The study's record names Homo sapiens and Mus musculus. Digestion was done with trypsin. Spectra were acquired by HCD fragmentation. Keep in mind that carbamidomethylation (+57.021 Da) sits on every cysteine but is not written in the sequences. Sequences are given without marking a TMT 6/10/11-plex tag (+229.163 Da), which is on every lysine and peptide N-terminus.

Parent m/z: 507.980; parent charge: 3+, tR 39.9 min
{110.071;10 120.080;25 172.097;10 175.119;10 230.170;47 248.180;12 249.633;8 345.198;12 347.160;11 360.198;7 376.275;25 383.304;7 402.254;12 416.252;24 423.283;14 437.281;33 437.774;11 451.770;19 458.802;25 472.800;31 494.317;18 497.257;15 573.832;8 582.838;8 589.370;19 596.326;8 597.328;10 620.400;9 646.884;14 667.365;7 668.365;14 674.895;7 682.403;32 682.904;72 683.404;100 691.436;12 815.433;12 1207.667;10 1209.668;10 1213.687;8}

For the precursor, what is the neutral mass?
Mass (neutral) 1520.918 Da, computed as (m/z − 1.00728) × 3.

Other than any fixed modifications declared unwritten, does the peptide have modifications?
Negative.

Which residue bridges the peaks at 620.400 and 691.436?
Between the peaks lies a gap of 71.036, matching alanine (A), for which the residue mass is 71.037.

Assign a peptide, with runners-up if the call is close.
DKEALMK
Conf.: 0.98

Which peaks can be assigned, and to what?
intact tag = 230.170 | b1 = 345.198 | y1 = 376.275 | b3++ = 416.252 | b4++ = 451.770 | b6++ = 573.832 | y6++ = 589.370 | y3 = 620.400 | y4 = 691.436

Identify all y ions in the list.
y1, y3, y4 and y6.

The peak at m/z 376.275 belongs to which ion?
mz=376.275; ion=y1; description=the last residue (K), charge 1+

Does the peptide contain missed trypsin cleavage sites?
Missed cleavage count: 1; located after K2.

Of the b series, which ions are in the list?
b1, b3, b4 and b6.